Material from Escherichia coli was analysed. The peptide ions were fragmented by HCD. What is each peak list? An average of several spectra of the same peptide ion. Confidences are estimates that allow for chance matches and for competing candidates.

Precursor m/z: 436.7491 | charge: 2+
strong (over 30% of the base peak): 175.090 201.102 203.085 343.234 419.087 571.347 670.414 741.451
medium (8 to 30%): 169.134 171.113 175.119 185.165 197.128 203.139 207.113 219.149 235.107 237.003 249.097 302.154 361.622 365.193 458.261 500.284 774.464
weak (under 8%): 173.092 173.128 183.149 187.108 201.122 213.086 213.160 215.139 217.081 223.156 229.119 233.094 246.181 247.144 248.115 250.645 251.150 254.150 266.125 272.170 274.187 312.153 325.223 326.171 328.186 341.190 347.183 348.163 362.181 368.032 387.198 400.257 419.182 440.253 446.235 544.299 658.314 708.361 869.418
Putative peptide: MAVIDPVK
Posterior probability: 0.99
Competing matches: nothing close
PTMs: none; Intensity explained: 60%; Cleavages seen: 6 of 7; From protein: Glutamine--tRNA ligase (glnS, P00962); Residues: 344-351
Fragment ions:
169.13	internal-PV-CO
171.11	internal-AV
175.09	a2
185.17	internal-VI-CO
197.13	internal-PV
201.12	internal-ID-CO
203.09	b2
213.09	internal-DP
213.16	internal-VI
229.12	internal-ID
246.18	y2
302.15	b3
312.15	internal-DPV
325.22	y3-H2O
326.17	internal-IDP
328.19	internal-VID
343.23	y3
440.25	y4-H2O
458.26	y4
571.35	y5
670.41	y6
741.45	y7